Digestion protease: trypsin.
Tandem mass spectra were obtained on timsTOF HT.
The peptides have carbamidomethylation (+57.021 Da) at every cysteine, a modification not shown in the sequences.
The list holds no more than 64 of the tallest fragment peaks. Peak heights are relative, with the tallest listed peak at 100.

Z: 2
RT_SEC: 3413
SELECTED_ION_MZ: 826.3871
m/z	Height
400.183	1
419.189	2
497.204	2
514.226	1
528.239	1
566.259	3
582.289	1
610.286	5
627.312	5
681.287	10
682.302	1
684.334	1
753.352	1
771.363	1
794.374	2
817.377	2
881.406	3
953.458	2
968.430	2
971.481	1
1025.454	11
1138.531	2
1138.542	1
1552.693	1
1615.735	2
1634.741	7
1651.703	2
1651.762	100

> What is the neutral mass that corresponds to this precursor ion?
1650.760 Da, where the mass equals 2 times (m/z − 1.00728).

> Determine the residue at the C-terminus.
Arginine, i.e. R.

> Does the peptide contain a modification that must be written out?
Modified: yes (deamidation on N11).

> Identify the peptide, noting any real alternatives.
VGDQNLGSSLN(deam)FEDR, high, 99%

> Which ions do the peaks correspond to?
400.183,b4
419.189,y3
497.204,b5-NH3
514.226,b5
566.259,y4
610.286,b6-NH3
627.312,b6
681.287,y5
682.302,y12-NH3++
684.334,b7
753.352,b8-H2O
771.363,b8
794.374,y6
817.377,precursor-H2O++
881.406,y7
953.458,b10-H2O
968.430,y8
971.481,b10
1025.454,y9
1138.542,y10
1552.693,y14
1651.762,precursor

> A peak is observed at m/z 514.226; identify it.
The m/z 514.226 peak is b5, meaning the first 5 residues (VGDQN), charge 1+.

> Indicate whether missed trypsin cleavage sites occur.
Count: 0.

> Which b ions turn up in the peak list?
b4, b5, b6, b7, b8 and b10.